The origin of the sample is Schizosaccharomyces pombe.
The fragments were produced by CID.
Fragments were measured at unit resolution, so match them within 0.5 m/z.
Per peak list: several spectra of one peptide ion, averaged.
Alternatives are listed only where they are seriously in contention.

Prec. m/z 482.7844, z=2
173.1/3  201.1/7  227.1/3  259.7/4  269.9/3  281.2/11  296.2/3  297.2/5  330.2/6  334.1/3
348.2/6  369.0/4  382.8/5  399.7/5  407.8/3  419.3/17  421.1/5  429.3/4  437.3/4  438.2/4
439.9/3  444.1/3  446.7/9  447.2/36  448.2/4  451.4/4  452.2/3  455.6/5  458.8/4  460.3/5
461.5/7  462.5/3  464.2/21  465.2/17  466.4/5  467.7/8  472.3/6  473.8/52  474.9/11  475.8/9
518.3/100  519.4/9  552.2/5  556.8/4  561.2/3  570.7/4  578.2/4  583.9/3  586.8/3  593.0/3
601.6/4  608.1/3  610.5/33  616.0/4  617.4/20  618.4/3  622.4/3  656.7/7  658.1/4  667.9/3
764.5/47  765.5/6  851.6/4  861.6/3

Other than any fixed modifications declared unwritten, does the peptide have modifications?
Modifications to report: none.

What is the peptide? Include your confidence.
- LSFVPFVR (confidence 0.99)

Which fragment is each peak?
518.3  y4
473.8  prec-H2O++
764.5  y6
447.2  b4
617.4  y5
419.3  a4
519.4  y4 isotope
201.1  b2
765.5  y6 isotope
348.2  b3
330.2  b3-H2O
429.3  b4-H2O
448.2  b4 isotope
173.1  a2
618.4  y5 isotope

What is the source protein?
Uncharacterized aminotransferase C6B12.04c (SPAC6B12.04c, O14209), residues 222 to 229.

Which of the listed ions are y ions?
y4, y5 and y6.